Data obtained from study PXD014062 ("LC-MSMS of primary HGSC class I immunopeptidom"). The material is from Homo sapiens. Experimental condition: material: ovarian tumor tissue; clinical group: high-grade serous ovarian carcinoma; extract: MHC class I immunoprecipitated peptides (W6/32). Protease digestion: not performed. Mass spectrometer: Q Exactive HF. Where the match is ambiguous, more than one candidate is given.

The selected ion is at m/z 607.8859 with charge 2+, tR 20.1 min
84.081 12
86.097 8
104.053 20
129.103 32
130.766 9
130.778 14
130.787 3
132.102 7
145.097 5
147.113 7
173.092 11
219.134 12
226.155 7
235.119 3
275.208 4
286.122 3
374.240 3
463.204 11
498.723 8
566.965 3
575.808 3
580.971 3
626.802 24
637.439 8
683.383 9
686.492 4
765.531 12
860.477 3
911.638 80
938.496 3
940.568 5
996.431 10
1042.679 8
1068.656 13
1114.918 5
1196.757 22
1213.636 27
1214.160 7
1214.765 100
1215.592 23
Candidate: ATMPKKGILKK
Reliability: 0.99
Precursor mass error: -0.7 ppm; Backbone bonds with an ion: 5 of 10; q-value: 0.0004
Peak annotations:
84.08 → immonium K-NH3
86.10 → immonium L/I
104.05 → immonium M
129.10 → y1-H2O
145.10 → a2
147.11 → y1
173.09 → b2
275.21 → y2
286.12 → b3-H2O
637.44 → PKKGIL internal
686.49 → y6
911.64 → y8
940.57 → b9
1042.68 → y9
1068.66 → b10
1214.77 → prec